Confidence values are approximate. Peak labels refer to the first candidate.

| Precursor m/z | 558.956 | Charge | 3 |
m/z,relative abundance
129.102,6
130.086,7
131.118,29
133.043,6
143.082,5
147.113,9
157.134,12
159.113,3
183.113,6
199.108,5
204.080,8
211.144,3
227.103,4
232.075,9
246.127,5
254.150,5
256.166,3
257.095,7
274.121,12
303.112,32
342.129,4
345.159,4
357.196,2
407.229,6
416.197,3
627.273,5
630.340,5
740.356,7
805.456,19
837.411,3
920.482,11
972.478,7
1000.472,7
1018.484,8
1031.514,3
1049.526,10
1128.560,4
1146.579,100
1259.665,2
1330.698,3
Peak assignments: y1 +K = 147.113, y3 +PY = 407.229, y6 +ERL = 805.456, y7 +D = 920.482, y8 +E = 1049.526, y9 +P = 1146.579, y10 +L = 1259.665, y10++ = 630.340, y11 +A = 1330.698, b2 +LC[Carbamidomethyl] = 274.121, b3 +A = 345.159, b4 +A = 416.197, y1-H2O = 129.102, y1-NH3 = 130.086, y8-H2O = 1031.514, y9-H2O = 1128.560, a2 = 246.127, internal-AA = 143.082, internal-PE-CO = 199.108, internal-C[Carbamidomethyl]A-CO = 204.080, internal-LP = 211.144, internal-PE = 227.103, internal-C[Carbamidomethyl]A = 232.075, internal-AAL = 256.166, internal-C[Carbamidomethyl]AA = 303.112, internal-PED = 342.129, internal-PEDER = 627.273, internal-PEDERL = 740.356, C(cam) immonium = 133.043
Putative peptide: LC[Carbamidomethyl]AALPEDERLPYK, 99%
Modified residues: carbamidomethylation on C2
Chemical formula: C74H119N19O23S
Share of listed intensity explained: 77%
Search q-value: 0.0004
Protein: Signal recognition particle subunit SRP68 (LOC118264235, A0A2H1WXZ3)
Location: 197-210
Residues whose order the peaks leave open: L1-C2, E9-L11, P12-Y13

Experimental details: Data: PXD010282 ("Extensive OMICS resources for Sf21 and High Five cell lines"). Species listed for the study: Spodoptera frugiperda and Trichoplusia ni. Recorded for this sample: strain: Sf21; material: cells; extract: tryptic peptides, high pH reversed-phase prefractionated; method: MaxQuant Andromeda peak list, HCD FTMS. Protease for the digest: trypsin. Where isotope peaks gave a fragment's charge, it was converted to its singly charged m/z.